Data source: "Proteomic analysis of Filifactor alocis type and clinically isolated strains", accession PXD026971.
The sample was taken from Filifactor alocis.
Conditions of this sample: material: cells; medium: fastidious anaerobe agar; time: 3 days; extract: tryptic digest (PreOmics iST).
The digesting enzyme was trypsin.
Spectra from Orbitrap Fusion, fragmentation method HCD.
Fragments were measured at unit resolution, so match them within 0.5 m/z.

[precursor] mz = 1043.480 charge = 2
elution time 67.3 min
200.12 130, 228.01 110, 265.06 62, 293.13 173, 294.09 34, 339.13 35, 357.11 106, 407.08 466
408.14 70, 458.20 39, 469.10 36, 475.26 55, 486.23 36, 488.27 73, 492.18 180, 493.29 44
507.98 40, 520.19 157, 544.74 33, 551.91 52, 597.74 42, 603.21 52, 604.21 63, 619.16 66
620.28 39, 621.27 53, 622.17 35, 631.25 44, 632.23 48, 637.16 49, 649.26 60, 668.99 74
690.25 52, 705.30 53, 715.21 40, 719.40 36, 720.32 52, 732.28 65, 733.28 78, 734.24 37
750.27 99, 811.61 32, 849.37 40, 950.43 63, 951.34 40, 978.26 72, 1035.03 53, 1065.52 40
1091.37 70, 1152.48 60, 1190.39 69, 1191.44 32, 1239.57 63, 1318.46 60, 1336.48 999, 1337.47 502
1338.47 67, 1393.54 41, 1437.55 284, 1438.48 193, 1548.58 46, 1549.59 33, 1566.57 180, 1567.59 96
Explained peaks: 488.27 is y4 | 619.16 is y5 | 720.32 is y6 | 849.37 is y7 | 950.43 is y8 | 1065.52 is y9 | 1152.48 is y10 | 1239.57 is y11 | 1336.48 is y12 | 668.99 is y12++ | 1437.55 is y13 | 719.40 is y13++ | 1566.57 is y14 | 293.13 is b2 | 407.08 is b3 | 520.19 is b4 | 649.26 is b5 | 750.27 is b6 | 228.01 is y2-H2O | 1318.46 is y12-H2O | 1548.58 is y14-H2O | 631.25 is b5-H2O | 632.23 is b5-NH3 | 732.28 is b6-H2O | 733.28 is b6-NH3 | 265.06 is a2 | 492.18 is a4 | 621.27 is a5 | 408.14 is b3 iso1 | 734.24 is b6-NH3 iso1 | 951.34 is y8 iso1 | 1337.47 is y12 iso1 | 1438.48 is y13 iso1 | 1567.59 is y14 iso1
Putative peptide: YENIETPSSDTETMEIVK [0.99]
Modified residues: none; Bond coverage: 13 of 17; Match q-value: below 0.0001; Precursor neutral mass: 2084.945 Da; Stretches of unproven order: Y1-E2, E15-K18